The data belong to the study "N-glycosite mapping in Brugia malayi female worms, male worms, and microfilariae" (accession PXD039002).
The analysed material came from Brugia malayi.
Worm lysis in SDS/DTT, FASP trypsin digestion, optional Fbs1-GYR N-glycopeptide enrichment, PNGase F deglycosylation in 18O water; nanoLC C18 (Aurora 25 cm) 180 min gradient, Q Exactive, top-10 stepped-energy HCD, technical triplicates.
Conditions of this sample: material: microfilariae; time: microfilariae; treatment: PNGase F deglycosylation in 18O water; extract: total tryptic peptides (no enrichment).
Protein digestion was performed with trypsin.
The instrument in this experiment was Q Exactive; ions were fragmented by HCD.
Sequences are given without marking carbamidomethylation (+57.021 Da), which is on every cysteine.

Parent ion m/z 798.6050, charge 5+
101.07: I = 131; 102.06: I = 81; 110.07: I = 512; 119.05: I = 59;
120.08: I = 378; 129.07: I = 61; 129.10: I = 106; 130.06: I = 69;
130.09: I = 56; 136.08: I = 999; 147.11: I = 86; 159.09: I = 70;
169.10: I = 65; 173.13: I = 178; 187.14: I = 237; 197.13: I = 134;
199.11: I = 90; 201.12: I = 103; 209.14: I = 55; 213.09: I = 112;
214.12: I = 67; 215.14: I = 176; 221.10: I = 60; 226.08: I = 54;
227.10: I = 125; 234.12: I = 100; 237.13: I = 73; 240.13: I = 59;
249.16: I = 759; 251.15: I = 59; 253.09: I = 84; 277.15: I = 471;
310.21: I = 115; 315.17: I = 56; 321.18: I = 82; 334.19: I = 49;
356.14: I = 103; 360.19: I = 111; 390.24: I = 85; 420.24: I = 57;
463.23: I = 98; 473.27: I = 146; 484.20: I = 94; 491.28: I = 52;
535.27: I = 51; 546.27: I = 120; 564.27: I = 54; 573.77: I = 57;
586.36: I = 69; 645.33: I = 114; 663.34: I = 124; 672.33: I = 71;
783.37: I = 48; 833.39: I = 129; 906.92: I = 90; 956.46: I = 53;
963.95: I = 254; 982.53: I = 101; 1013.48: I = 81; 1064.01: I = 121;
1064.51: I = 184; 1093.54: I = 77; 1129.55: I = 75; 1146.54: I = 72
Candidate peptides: {"LYLTIPDIHTVPEEQITVNFTENEVHVNAHDVSSK": "probable"}
Modifications: none | Formula: C177H274N46O59 | Calculated mass: 3987.9854 Da | Explained intensity: 84% | Bonds covered: 14 of 34 | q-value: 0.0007 | From protein: Bm9133 (Bm9133, A0A0J9XLH0) | Position in protein: 93-127 | Neutral mass: 3987.989 Da | Order not fixed by the main ion series: L1-Y2, I5-I16, T21-V25, H26-A29
Ion assignments: 101.07 imm Q, 102.06 imm E, 110.07 imm H, 120.08 imm F, 129.10 y1-18, 130.09 y1-17, 136.08 imm Y, 147.11 y1, 173.13 internal TV-28, 187.14 internal LT-28, 197.13 internal VP, 199.11 internal PE-28, 201.12 internal TV, 209.14 internal VH-28, 213.09 internal PD, 214.12 internal VN, 215.14 internal LT, 227.10 internal PE, 237.13 internal VH, 249.16 a2, 251.15 internal IH, 253.09 internal HD, 277.15 b2, 315.17 internal TVN, 321.18 y3, 356.14 internal PEE, 390.24 b3, 420.24 y4, 463.23 internal PDIH, 473.27 b4-18, 484.20 internal PEEQ, 491.28 b4, 535.27 y5, 564.27 internal PDIHT, 586.36 b5-18, 663.34 internal PDIHTV, 672.33 y6, 833.39 y15^2, 906.92 y16^2, 963.95 y17^2, 982.53 b17^2, 1013.48 y18^2, 1064.01 y19^2, 1064.51 y19^2 iso1, 1093.54 y10